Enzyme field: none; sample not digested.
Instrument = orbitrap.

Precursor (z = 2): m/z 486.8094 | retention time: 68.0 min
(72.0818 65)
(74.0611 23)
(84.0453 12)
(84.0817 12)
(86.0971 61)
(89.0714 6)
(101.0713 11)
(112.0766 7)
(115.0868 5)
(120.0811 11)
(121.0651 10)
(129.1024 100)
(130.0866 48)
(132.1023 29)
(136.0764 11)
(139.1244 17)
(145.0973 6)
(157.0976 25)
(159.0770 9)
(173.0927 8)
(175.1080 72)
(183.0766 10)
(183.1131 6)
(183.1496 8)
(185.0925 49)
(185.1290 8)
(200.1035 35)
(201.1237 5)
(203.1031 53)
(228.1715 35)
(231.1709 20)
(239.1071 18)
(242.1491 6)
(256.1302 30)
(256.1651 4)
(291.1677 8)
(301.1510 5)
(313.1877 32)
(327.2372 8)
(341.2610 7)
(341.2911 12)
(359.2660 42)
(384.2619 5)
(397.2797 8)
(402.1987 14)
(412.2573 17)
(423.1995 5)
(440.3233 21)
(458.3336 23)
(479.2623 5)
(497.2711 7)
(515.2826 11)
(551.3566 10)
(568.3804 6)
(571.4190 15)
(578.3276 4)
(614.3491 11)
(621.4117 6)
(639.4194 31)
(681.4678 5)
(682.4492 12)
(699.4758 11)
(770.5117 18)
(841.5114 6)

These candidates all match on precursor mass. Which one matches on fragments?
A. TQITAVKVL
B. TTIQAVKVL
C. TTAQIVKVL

Candidate C. Ion types: b and y; matched: 7 for A, 9 for B and 12 for C.

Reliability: 0.99
Fragment matches: V immonium at 72.08, a1 at 74.06, Q-NH3 immonium at 84.05, K-NH3 immonium at 84.08, L/I immonium at 86.10, Q immonium at 101.07, y1 at 132.10, int. TA-CO at 145.10, int. TA at 173.09, a2 at 175.11, b2-H2O at 185.09, int. AQ at 200.10, b2 at 203.10, int. VK at 228.17, y2 at 231.17, int. QI at 242.15, b3-H2O at 256.13, int. TAQ at 301.15, int. AQI at 313.19, int. VKV at 327.24, y3 at 359.27, b4 at 402.20, b8-H2O(2+) at 412.26, y4-H2O at 440.32, y4 at 458.33, b5-H2O at 497.27, b5 at 515.28, y5 at 571.42, b6 at 614.35, y6-NH3 at 682.45, y6 at 699.48, y7 at 770.51, b8 at 841.51